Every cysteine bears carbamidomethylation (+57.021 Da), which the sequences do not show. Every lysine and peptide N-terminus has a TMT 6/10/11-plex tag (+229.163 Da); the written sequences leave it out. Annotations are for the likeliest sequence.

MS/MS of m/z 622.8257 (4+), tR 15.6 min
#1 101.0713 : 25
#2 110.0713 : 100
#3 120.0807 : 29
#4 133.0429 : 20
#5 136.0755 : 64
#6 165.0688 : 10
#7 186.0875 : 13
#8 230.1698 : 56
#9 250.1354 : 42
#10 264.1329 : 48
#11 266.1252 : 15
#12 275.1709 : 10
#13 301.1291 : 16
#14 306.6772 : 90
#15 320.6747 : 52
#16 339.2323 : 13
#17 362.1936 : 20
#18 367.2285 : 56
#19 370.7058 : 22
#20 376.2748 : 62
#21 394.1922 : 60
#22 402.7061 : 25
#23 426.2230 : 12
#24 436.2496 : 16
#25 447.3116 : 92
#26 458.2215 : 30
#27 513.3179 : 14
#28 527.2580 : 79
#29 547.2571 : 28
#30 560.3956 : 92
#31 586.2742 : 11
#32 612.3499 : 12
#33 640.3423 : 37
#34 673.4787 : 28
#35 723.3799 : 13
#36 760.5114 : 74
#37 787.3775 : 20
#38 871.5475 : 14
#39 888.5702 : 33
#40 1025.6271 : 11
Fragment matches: 376.2748 (y1 +K), 447.3116 (y2 +A), 560.3956 (y3 +L), 673.4787 (y4 +I), 760.5114 (y5 +S), 888.5702 (y6 +Q), 1025.6271 (y7 +H), 513.3179 (y7 2+), 367.2285 (b1 +H), 527.2580 (b2 +C), 264.1329 (b2 2+), 640.3423 (b3 +I), 320.6747 (b3 2+), 787.3775 (b4 +M[Oxidation]), 394.1922 (b4 2+), 458.2215 (b5 2+ +Q), 586.2742 (b8 2+ +ANA), 871.5475 (y6-NH3), 723.3799 (b4-CH4SO), 339.2323 (a1), 612.3499 (a3), 186.0875 (internal-AN), 266.1252 (internal-HQ), 301.1291 (internal-YH), 101.0713 (imm. Q), 110.0713 (imm. H), 133.0429 (imm. C(cam)), 136.0755 (imm. Y), 230.1698 (tag ion)
Best hit: HCIM[Oxidation]QANAEYHQSILAK
Reliability: confident, 99%
Theoretical neutral mass: 2487.2768 Da | Error: -1.3 ppm | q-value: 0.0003

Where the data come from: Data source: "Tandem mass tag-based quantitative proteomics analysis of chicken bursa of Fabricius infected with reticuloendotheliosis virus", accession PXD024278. The sample material stems from Gallus gallus. Cleavage enzyme: trypsin. The fragmentation method was HCD, and the measurements were made on Q Exactive Plus.